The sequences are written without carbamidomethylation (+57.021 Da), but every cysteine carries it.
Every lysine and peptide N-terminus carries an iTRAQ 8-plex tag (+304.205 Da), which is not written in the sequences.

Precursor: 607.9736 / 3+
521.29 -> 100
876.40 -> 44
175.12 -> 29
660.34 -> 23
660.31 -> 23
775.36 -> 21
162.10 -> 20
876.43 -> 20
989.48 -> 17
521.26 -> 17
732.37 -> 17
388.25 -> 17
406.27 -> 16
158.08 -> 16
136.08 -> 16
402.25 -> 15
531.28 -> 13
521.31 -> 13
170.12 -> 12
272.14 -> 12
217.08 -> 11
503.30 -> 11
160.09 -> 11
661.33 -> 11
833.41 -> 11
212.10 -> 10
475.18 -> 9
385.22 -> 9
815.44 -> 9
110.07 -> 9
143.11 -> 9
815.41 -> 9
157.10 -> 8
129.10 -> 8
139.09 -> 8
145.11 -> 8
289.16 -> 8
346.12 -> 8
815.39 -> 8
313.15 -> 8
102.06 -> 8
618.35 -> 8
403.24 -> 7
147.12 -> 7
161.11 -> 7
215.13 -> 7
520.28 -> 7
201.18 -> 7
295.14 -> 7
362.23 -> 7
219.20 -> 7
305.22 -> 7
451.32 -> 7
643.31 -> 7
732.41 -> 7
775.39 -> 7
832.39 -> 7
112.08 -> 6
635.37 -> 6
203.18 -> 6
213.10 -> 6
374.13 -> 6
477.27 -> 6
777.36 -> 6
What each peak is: 175.12 [y1]; 212.10 [internal-PN]; 217.08 [internal-TD]; 272.14 [y2-NH3]; 289.16 [y2]; 313.15 [internal-PNT]; 385.22 [y3-NH3]; 402.25 [y3]; 406.27 [b1]; 521.29 [b2]; 531.28 [y4]; 618.35 [b3]; 643.31 [y5-NH3]; 660.34 [y5]; 732.37 [b4]; 775.36 [y6]; 815.41 [b5-H2O]; 876.40 [y7]; 989.48 [y8]
Best match: TDPNTLTDEEINR
Posterior probability: 99%
Other candidates: none
Modified residues: only the fixed ones
Molecular formula: C68[13C]7H124N21[15N]O30
Calculated monoisotopic mass: 1820.9059 Da
Bonds covered: 12 of 12
Protein's organism: Felis catus
Residues whose order the peaks leave open: none

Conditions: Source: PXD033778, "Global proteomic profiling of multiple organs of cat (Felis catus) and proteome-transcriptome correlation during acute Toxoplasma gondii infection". The sample derives from Felis catus. Conditions of this sample: time: 7 days post-infection. Protein digestion was performed with trypsin. Acquired on TripleTOF 5600.